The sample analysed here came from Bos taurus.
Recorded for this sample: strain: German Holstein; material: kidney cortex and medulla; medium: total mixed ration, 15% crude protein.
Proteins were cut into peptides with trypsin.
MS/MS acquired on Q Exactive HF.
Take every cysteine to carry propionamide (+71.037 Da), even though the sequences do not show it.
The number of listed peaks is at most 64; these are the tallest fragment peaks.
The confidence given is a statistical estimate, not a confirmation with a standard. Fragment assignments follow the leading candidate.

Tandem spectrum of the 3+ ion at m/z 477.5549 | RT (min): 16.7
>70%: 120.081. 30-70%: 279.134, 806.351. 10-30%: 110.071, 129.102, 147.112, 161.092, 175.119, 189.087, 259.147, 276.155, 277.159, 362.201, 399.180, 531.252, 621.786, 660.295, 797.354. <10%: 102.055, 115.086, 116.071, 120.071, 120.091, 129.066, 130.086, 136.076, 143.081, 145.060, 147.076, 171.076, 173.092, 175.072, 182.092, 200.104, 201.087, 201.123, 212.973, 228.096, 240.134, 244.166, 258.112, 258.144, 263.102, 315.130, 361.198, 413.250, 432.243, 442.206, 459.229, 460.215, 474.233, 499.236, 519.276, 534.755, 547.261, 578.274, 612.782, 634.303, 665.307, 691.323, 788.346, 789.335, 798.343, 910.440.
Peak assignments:
161.092 → a2
621.786 → y12^2+
189.087 → b2
531.252 → y5
660.295 → y6
797.354 → y7
175.119 → y1
399.180 → y7^2+
110.071 → imm H
578.274 → y11^2+
534.755 → y10^2+
499.236 → y9^2+
171.076 → b2-H2O
665.307 → y13^2+
474.233 → y4
634.303 → b7
910.440 → y8
612.782 → y12-H2O^2+
102.055 → imm E
258.112 → b3-H2O
Top hit: TSSSASLHEGPSDR (99%)
PTMs: none
Molecular formula: C56H91N19O25
Theoretical neutral mass: 1429.6433 Da
Mass error: -0.3 ppm
Matched intensity: 30%
Backbone bonds with an ion: 11 of 13
Neutral mass: 1429.643 Da
Order taken from the database: P11-D13